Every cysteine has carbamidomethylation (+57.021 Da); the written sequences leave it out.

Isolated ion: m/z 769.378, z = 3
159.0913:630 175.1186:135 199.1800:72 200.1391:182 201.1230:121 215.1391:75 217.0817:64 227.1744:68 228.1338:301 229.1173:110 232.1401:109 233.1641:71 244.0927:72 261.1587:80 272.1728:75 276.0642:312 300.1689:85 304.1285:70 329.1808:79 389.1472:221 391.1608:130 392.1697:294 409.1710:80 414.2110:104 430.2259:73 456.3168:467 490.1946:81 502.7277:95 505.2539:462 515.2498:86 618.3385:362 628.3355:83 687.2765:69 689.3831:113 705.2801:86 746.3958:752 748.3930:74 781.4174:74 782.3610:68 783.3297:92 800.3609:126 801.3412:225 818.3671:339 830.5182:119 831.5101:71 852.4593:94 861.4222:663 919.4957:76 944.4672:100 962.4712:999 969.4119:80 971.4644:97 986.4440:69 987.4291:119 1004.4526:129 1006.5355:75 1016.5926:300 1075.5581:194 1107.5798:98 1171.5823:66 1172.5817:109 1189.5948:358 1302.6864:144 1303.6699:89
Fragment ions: y1 at 175.1186 | y2 at 232.1401 | y3 at 392.1697 | y4 at 505.2539 | y5 at 618.3385 | y7 at 746.3958 | y8 at 861.4222 | y9 at 962.4712 | y10 at 1075.5581 | y11 at 1189.5948 | y12 at 1302.6864 | b2 at 276.0642 | b3 at 389.1472 | b4 at 490.1946 | b6 at 705.2801 | b7 at 818.3671 | b8 at 1004.4526 | y9-H2O at 944.4672 | y11-H2O at 1171.5823 | b6-H2O at 687.2765 | b7-H2O at 800.3609 | b7-NH3 at 801.3412 | b8-H2O at 986.4440 | b8-NH3 at 987.4291 | int IL-CO at 199.1800 | int NL-CO at 200.1391 | int DL-CO at 201.1230 | int LT at 215.1391 | int TD at 217.0817 | int IL at 227.1744 | int NL at 228.1338 | int DL at 229.1173 | int LW-CO at 272.1728 | int LW at 300.1689 | int TNL at 329.1808 | int NLW at 414.2110 | int LTTN at 430.2259 | Imm-W at 159.0913
First choice: CDLTTNLWLNLTDGAILCGR (almost certain)
Modifications: only the fixed ones
Chemical formula: C98H160N28O32S2
Calculated mass: 2305.1195 Da
Intensity explained: 75%
Bonds covered: 16 of 19
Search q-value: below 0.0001
Order not shown by the fragments: C1-D2, T5-N6, G14-A15
Probably co-isolated: AGDTAVIVEDIITSGSSVIETVK, charge 3, m/z 768.75; its peaks: b3 at 244.0927 | b10 at 971.4644 | y10 at 1006.5355 | y11 at 1107.5798

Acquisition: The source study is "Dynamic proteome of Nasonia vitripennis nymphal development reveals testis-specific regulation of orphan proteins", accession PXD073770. Source species: Nasonia vitripennis. Protease: trypsin. Tandem mass spectra were obtained on Q Exactive HF.